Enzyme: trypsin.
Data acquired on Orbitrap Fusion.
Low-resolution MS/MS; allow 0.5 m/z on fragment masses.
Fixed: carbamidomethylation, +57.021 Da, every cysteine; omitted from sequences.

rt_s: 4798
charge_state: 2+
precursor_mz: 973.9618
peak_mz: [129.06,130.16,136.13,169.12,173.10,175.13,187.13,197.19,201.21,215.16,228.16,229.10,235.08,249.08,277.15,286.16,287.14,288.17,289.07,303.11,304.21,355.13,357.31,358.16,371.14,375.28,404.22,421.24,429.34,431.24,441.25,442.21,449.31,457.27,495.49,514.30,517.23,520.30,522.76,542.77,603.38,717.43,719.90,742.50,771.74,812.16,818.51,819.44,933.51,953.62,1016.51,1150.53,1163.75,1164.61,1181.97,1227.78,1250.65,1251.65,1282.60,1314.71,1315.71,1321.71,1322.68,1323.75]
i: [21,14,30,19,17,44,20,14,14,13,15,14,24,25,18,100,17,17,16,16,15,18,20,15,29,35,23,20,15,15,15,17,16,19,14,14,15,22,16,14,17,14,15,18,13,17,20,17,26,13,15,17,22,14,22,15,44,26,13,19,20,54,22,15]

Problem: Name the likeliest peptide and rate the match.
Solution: IGDLYASFM[Oxidation]DTQTIAER - 99%

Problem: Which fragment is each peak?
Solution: {"175.13": "y1", "304.21": "y2", "375.28": "y3", "717.43": "y6", "818.51": "y7", "933.51": "y8", "1314.71": "y11", "286.16": "b3", "136.13": "imm(Y)"}